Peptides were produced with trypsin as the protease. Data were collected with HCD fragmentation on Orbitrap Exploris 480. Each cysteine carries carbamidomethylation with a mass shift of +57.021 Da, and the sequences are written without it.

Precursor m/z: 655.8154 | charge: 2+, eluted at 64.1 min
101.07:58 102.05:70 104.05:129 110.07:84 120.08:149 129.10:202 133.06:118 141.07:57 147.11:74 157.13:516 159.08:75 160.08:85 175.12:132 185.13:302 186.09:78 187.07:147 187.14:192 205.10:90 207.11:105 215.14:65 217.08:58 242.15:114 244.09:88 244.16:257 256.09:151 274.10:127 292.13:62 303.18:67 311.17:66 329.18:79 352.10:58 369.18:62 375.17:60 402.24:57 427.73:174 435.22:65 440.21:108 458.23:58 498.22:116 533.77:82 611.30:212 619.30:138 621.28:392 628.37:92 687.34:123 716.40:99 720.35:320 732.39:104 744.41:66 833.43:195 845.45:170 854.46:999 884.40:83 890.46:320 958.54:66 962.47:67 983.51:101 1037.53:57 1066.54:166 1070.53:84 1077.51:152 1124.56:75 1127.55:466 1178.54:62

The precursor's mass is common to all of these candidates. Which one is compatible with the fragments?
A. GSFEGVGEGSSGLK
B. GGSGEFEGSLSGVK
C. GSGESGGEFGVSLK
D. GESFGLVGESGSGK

Choice D, GESFGLVGESGSGK. Matching the b and y ions to the spectrum gives 4 for A, 1 for B, 1 for C and 10 for D.

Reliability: 0.99
Peak identities:
147.11 y1+
435.22 y5+
621.28 y7+
720.35 y8+
833.43 y9+
890.46 y10+
1037.53 y11+
1124.56 y12+
187.07 b2+
274.10 b3+
129.10 y1-H2O+
256.09 b3-H2O+
159.08 a2+
292.13 int(SFG)
102.05 immonium E
120.08 immonium F
Looks chimeric with: ALGSEPEAAEIPK/2 at m/z 656.35, with b2+ 185.13, b3+ 242.15, y2+ 244.16, b4+ 329.18, b5+ 458.23, y8+ 854.46, y9+ 983.51, y10+ 1070.53, y11+ 1127.55